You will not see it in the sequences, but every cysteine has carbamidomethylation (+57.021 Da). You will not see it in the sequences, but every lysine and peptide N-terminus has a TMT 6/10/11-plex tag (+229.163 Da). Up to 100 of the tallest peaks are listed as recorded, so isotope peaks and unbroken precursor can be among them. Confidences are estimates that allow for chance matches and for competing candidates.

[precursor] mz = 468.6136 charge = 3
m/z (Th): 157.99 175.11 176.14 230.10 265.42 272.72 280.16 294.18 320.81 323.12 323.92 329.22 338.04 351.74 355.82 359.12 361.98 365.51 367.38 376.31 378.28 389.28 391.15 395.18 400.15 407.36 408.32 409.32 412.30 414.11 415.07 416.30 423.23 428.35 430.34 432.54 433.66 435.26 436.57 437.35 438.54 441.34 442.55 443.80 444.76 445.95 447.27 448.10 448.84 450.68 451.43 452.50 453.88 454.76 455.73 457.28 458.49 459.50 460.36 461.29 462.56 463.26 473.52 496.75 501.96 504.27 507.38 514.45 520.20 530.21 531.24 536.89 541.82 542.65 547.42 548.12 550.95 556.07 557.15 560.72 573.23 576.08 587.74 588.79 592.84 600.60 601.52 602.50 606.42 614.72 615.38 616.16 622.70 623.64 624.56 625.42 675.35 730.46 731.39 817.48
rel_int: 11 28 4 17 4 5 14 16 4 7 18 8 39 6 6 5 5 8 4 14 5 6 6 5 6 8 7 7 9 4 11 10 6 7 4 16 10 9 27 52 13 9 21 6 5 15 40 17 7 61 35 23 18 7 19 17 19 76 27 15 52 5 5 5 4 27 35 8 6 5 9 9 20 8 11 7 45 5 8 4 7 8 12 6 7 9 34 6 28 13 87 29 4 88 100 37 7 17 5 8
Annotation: [(615.38, "b7(2+)"), (450.68, "b4(2+)"), (462.56, "parent-H2O(3+)"), (550.95, "b6(2+)"), (338.04, "b2(2+)"), (507.38, "b5(2+)"), (175.11, "y1"), (504.27, "y4"), (730.46, "y6"), (294.18, "b1(2+)"), (817.48, "y7"), (391.15, "y3"), (731.39, "y6 iso1")]
Shortlist:
- KSPEISER, good, 90%
PTMs: only the fixed ones; Monoisotopic mass: 1402.8186 Da; Mass error: +0.3 ppm; Protein: Lysine-specific demethylase 3A (KDM3A, Q9Y4C1); Taxon: Homo sapiens; Measured neutral mass: 1402.819 Da

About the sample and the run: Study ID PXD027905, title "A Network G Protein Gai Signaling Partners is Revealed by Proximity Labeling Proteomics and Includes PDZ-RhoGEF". Sample source (organism): Homo sapiens. Protease used: trypsin. Instrument: Orbitrap Fusion (fragmentation by CID). The fragment scans are low resolution (about ±0.5 m/z).